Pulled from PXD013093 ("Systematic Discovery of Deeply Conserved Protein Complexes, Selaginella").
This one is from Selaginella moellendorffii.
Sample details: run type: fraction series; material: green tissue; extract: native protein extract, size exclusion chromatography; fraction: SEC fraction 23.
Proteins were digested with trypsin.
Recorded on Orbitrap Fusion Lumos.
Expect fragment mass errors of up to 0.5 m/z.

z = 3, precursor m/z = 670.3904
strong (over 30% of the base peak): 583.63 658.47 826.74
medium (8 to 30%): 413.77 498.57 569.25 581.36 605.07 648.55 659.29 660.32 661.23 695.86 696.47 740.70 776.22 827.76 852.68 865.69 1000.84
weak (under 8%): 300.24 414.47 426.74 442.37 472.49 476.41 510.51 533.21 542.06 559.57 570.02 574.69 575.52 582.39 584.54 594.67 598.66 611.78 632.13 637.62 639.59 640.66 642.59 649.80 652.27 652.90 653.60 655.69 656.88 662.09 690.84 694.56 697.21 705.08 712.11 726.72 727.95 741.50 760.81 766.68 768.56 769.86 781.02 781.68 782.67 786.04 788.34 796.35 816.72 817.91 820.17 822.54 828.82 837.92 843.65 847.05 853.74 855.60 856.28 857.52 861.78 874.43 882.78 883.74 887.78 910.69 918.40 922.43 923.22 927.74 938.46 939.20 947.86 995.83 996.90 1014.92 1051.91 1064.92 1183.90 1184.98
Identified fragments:
  472.49 y4
  559.57 y5 +S
  658.47 y6 +V
  826.74 y8 +PA
  927.74 y9 +T
  598.66 b5
  882.78 b8 +NGL
  995.83 b9 +L
  498.57 b9++
  1183.90 b11 +ST
  581.36 b5-NH3
  865.69 b8-NH3
  583.63 b11-H2O++
  852.68 b17-H2O++
  582.39 b5-NH3 M+1
  659.29 y6 M+1
  827.76 y8 M+1
  883.74 b8 M+1
  996.90 b9 M+1
  1184.98 b11 M+1
Putative peptide: IWIGQNGLLSTPAVSAIIR
Estimated confidence: 0.99
Runners-up: none close
Modified residues: none; Theoretical neutral mass: 2008.1469 Da; Mass error: +1.2 ppm; Matched intensity: 42%; Bonds covered: 8 of 18; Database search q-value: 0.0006; Measured neutral mass: 2008.149 Da